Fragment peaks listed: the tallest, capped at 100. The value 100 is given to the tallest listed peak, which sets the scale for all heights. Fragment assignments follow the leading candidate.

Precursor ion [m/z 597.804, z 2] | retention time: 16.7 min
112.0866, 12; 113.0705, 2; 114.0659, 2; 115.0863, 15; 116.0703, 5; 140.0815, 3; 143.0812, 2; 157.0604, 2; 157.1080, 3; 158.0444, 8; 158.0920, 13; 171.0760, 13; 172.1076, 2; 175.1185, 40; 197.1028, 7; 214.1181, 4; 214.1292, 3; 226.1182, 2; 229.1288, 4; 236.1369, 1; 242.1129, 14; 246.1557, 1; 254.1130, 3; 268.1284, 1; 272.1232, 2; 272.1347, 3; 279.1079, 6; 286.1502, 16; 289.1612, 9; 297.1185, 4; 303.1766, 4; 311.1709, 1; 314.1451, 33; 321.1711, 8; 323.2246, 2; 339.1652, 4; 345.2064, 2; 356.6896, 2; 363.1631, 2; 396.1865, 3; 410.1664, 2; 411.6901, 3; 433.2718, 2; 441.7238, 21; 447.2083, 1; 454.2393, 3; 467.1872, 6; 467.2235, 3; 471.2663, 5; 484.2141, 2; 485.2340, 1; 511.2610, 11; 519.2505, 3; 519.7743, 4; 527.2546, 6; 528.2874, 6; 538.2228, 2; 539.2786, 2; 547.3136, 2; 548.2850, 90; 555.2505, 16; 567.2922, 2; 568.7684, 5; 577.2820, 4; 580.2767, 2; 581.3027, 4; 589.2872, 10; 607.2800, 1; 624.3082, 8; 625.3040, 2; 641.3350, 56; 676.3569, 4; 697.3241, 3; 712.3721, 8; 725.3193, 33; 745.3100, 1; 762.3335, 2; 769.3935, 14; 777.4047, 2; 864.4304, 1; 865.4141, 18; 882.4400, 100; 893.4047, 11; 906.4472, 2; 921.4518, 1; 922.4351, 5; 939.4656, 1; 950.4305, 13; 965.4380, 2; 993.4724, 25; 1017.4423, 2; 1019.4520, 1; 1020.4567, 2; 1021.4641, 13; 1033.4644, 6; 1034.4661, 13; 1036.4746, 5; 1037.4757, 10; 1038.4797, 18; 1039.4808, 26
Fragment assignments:
175.12: y1 +R
289.16: y2 +N
519.25: y4 +TE
762.33: y6 +NE
433.27: b1 +(+304.21)-Q
547.31: b2 +N
676.36: b3 +E
777.40: b4 +T
906.45: b5 +E
157.11: y1-18
158.09: y1-17
272.13: y2-17
745.31: y6-17
589.29: precursor-17(2+)
112.09: imm R-17
Proposed sequence: (+304.21)-QNETENR (confidence 90%)
Mods: a TMTpro tag on the N-terminus
Monoisotopic mass: 1193.5961 Da
Bond coverage: 6 of 6
Protein: Inositol 1,4,5-trisphosphate-gated calcium channel ITPR1 (ITPR1, Q14643)
Protein positions: 102-108
Precursor neutral mass: 1193.593 Da
Order not shown by the fragments: none

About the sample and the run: The sample originates from Homo sapiens. Peptides were generated by digestion with trypsin. The measurements used Orbitrap Exploris 480 as the mass spectrometer and HCD for fragmentation.